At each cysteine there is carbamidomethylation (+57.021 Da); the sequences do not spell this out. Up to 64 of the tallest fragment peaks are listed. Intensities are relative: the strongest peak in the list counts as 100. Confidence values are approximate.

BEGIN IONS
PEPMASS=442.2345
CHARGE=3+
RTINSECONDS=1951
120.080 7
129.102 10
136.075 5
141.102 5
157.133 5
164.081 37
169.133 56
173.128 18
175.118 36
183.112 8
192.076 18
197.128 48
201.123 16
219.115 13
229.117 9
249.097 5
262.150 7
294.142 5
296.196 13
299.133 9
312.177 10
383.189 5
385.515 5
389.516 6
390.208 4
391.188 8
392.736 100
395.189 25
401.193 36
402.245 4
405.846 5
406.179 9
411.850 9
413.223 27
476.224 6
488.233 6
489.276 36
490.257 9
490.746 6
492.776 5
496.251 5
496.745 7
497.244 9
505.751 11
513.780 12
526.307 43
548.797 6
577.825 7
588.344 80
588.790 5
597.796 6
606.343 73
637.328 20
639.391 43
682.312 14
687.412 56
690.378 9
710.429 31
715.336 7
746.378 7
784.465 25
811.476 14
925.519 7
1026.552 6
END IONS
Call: IDGNNTAILTHR (almost certain)
PTMs: none
Chemical formula: C55H93N19O19
Precursor mass error: -5.9 ppm
Matched intensity: 22%
Backbone bonds with an ion: 9 of 11
Source protein: Glutamate--tRNA ligase (gltX, A0A060HN78)
Observed mass: 1323.682 Da
Fragment assignments:
639.391,y5
526.307,y4
175.118,y1
710.429,y6
413.223,y3
201.123,a2
811.476,y7
312.177,y2
229.117,b2
925.519,y8
597.796,y11-17^2
548.797,y10^2

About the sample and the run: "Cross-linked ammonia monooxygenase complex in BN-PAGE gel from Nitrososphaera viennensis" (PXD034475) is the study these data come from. Taxonomy: Nitrososphaera viennensis EN76. The study investigates the subunit composition and structure of the archaeal ammonia monooxygenase (AMO) complex. This dataset holds the in-gel DSSO cross-linking of the AMO band cut from a blue-native PAGE gel of Nitrososphaera viennensis membrane extracts, one sample measured with and without FAIMS at several compensation voltages. Experimental condition: strain: EN76; material: membrane protein complex (ammonia monooxygenase band); treatment: DSSO cross-linking; medium: freshwater medium with ammonium chloride and pyruvate, continuous culture; extract: DDM membrane extract, BN-PAGE band 7. Proteins were subjected to digestion with trypsin. Note that the data were acquired on Q Exactive HF with HCD fragmentation.